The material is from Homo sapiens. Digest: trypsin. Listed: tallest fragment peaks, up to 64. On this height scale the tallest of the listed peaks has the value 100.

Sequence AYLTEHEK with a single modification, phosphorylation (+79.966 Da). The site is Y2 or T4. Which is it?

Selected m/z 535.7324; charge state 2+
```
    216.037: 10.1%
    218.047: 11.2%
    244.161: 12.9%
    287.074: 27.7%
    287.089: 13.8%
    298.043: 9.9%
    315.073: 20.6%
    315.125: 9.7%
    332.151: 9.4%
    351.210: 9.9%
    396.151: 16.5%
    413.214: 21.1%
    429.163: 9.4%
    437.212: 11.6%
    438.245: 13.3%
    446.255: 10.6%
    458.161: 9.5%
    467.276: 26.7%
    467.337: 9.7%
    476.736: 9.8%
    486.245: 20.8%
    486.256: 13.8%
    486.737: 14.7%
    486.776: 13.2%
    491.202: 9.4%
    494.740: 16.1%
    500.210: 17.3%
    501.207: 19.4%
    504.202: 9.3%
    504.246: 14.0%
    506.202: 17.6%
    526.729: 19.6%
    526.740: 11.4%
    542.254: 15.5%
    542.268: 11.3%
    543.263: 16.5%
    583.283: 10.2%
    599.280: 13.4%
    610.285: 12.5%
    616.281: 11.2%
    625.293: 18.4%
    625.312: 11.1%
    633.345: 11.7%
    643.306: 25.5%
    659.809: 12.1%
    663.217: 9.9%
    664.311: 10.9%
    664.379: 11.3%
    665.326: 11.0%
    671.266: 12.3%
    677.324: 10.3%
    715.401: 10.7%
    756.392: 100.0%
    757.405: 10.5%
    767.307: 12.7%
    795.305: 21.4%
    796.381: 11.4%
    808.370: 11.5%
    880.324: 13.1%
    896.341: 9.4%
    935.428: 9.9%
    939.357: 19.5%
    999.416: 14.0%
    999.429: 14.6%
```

For b2 at 315.073, y5 at 643.306 and y6 at 756.392, Y2 gives a match and placement on T4 gives none. The modification is placed on Y2, which gives AY(ph)LTEHEK.

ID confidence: 99%
Interpreted peaks: 413.214 [y3], 542.254 [y4], 643.306 [y5], 756.392 [y6], 999.416 [y7], 500.210 [y7++], 315.073 [b2], 795.305 [b6], 625.293 [y5-H2O], 491.202 [y7-H2O++], 287.074 [a2], 767.307 [a6], 486.737 [precursor-H3PO4++], 526.729 [precursor-H2O++], 396.151 [internal EHE]